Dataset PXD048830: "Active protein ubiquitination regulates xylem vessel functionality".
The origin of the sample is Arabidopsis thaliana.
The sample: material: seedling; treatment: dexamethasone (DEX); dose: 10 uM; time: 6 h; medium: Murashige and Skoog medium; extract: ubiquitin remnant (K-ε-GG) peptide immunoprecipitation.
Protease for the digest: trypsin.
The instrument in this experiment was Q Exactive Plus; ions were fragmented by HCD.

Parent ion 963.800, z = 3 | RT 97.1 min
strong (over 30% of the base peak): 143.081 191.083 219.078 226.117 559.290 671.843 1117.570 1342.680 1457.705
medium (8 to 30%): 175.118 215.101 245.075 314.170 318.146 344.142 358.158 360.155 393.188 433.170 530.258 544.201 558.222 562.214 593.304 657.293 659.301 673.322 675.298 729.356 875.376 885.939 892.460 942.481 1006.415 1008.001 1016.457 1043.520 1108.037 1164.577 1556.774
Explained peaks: y1 = 175.118; a2 = 191.083; internal VD = 215.101; b2 = 219.078; internal PQ = 226.117; internal DE = 245.075; internal LEA = 314.170; b3 = 318.146; internal VDE = 344.142; internal DEL = 358.158; internal MLD = 360.155; y3 = 393.188; b4 = 433.170; b5-H2O = 544.201; y9(2+) = 559.290; b5 = 562.214; y5 = 593.304; y11(2+) = 671.843; b6 = 675.298; y12(2+) = 729.356; b8 = 875.376; y15(2+) = 885.939; y7 = 892.460; y16(2+) = 942.481; b9 = 1006.415; y17(2+) = 1008.001; y18(2+) = 1043.520; y19(2+) = 1108.037; y9 = 1117.570; y20(2+) = 1164.577; y11 = 1342.680; y12 = 1457.705; y13 = 1556.774
Rank 1: SMVDELEAMLDVVDPQPQGK(+114.04)SLSMR
ID confidence: 99%
Mods: a diglycine remnant of ubiquitin on K20
Chemical formula: C120H201N33O43S3
Calculated monoisotopic mass: 2888.3718 Da
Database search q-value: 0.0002
Residues the ladder does not order: S1-M2, D11-V12, P15-Q16, P17-Q18, G19-K20, S21-L22, S23-M24